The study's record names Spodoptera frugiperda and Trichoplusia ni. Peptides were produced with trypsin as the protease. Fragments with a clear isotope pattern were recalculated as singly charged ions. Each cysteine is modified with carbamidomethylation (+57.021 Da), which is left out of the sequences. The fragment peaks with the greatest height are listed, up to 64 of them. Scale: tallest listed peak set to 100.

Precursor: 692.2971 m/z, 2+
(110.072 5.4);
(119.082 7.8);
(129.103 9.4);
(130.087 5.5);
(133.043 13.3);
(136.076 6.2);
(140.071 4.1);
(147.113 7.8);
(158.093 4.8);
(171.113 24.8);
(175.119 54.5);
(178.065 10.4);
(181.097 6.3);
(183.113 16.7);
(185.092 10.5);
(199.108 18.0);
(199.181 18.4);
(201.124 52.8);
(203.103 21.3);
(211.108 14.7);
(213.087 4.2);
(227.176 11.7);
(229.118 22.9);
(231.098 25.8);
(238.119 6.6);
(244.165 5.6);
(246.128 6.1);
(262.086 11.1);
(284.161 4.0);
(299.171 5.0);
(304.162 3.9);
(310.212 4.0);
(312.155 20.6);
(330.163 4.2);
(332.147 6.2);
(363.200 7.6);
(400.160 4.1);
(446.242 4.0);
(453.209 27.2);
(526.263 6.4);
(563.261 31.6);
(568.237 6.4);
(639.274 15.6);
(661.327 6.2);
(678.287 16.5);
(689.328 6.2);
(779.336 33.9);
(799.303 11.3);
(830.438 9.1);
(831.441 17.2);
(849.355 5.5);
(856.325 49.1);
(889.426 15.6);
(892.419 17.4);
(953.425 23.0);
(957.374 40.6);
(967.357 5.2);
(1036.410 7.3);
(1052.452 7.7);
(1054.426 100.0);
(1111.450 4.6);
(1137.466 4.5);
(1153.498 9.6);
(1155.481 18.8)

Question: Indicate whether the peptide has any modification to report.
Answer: The answer is no.

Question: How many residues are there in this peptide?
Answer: 12 residues long.

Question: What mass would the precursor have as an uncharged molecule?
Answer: 1382.580 Da, obtained as 2 × (m/z − 1.00728).

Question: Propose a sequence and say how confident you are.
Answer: EVTPTGCADYDR 0.99

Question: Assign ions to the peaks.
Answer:
  133.043 immonium C(cam)
  136.076 immonium Y
  158.093 y1-NH3
  171.113 TP-CO internal
  175.119 y1
  181.097 TP-H2O internal
  199.108 TP internal
  201.124 a2
  211.108 b2-H2O
  229.118 b2
  312.155 b3-H2O
  330.163 b3
  400.160 y6^2+
  453.209 y3
  568.237 y4
  639.274 y5
  799.303 y6
  856.325 y7
  957.374 y8
  1036.410 y9-H2O
  1054.426 y9
  1137.466 y10-H2O
  1155.481 y10

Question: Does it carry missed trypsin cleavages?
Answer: There are none.